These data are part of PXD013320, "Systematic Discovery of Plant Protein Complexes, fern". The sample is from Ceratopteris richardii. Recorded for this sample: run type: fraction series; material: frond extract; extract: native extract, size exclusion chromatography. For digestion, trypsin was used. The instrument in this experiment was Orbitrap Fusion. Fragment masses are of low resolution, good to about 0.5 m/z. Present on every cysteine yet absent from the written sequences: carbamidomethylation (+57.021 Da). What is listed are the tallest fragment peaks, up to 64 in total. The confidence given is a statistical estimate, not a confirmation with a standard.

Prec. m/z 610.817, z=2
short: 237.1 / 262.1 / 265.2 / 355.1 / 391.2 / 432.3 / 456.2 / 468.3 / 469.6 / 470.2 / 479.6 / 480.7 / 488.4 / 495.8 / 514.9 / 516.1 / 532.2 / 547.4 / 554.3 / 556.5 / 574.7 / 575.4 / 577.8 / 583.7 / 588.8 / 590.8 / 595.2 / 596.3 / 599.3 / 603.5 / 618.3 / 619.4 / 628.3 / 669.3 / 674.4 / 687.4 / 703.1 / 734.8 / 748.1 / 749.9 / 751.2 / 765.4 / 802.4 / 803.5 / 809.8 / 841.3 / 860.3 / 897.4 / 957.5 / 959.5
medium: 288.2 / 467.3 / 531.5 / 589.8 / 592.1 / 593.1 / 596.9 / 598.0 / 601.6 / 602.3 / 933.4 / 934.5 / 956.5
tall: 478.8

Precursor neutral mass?
The m/z less the proton mass (1.00728), all multiplied by 2, is 1219.619 Da.

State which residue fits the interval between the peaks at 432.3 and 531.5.
The match is valine (V): gap 99.2, residue mass 99.1.

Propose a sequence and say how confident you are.
- SAEPAFSVAVSR, 99%

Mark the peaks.
y2+ 262.1 | b3+ 288.2 | y4+ 432.3 | b5+ 456.2 | y9++ 467.3 | y5+ 531.5 | y7+ 765.4 | b9+ 860.3 | y9+ 933.4 | y9+ M+1 934.5 | b10+ 959.5

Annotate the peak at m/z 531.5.
Identity of m/z 531.5: y5+ - the last 5 residues (VAVSR), charge 1+.

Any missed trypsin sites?
No missed cleavages.

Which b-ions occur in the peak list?
b3, b5, b9 and b10.